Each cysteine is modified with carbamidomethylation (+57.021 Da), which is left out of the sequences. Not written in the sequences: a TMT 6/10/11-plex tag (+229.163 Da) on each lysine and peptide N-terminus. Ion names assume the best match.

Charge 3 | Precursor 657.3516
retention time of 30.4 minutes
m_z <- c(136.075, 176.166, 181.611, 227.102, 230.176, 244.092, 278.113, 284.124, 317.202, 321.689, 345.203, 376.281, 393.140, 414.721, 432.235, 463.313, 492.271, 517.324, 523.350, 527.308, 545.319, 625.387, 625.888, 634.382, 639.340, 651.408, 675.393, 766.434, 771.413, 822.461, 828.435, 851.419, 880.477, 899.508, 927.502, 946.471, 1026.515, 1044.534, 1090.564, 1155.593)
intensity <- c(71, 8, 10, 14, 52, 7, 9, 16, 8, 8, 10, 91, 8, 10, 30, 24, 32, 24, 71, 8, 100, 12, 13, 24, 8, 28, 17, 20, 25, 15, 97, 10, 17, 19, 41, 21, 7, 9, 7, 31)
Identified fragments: {"376.281": "y1", "523.350": "y2", "651.408": "y3", "766.434": "y4", "880.477": "y5", "345.203": "b1", "432.235": "b2", "545.319": "b3", "771.413": "b5", "828.435": "b6", "927.502": "b7", "1090.564": "b8", "634.382": "y3-NH3", "1026.515": "y6-NH3", "527.308": "b3-H2O", "317.202": "a1", "517.324": "a3", "899.508": "a7", "227.102": "int. PE", "244.092": "int. DQ", "278.113": "int. YN", "284.124": "int. PEG", "393.140": "int. YND", "136.075": "immonium Y"}
ID: DSLPEGVYNDQFK
Chance of being right: 99%
Theoretical neutral mass: 1969.0199 Da; Precursor error: +6.7 ppm; Bonds covered: 11 of 12; Source protein: Lysine--tRNA ligase, heat inducible (lysU, P0A8N6); Residues: 102-114; Measured neutral mass: 1969.033 Da

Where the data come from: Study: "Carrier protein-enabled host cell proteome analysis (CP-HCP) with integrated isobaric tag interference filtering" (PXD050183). This sample is of Escherichia coli origin. Protease used: trypsin. Instrument = Orbitrap Fusion; fragmentation = HCD.